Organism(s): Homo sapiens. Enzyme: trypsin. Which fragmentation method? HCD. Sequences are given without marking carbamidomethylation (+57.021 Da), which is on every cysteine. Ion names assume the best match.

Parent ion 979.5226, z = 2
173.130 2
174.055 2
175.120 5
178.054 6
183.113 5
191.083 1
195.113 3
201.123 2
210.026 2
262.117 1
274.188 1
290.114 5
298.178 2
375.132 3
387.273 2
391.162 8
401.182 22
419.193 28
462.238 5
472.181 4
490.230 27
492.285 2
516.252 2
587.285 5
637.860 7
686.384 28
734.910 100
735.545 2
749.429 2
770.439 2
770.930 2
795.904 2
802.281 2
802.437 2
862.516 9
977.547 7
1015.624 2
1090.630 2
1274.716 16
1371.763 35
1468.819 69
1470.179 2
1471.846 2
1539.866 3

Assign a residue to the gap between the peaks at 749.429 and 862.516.
The interval measures 113.087 and matches leucine or isoleucine (L/I), residue mass 113.084.

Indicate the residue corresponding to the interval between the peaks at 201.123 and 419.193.
The gap comes to 218.070. The residue that fits is tryptophan (W) with dioxidation, residue mass 218.069.

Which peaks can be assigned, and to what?
734.91 = y13++, 1468.82 = y13, 1371.76 = y12, 686.38 = y12++, 419.19 = b3, 490.23 = b4, 401.18 = b3-H2O, 1274.72 = y11, 862.52 = y7, 391.16 = TW(+31.99)A internal, 977.55 = y8, 637.86 = y11++, 183.11 = b2-H2O, 175.12 = y1, 462.24 = a4, 290.11 = W(+31.99)A internal, 587.29 = b5, 195.11 = PP internal, 1539.87 = y14, 201.12 = b2, 770.44 = y14++, 1090.63 = y9, 749.43 = y6, 387.27 = y3, 492.29 = PPPSI internal, 298.18 = PSI internal, 173.13 = a2, 274.19 = y2, 262.12 = NF internal

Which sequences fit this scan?
VTW(+31.99)APPPSIDLTNFLVR (good, 90%)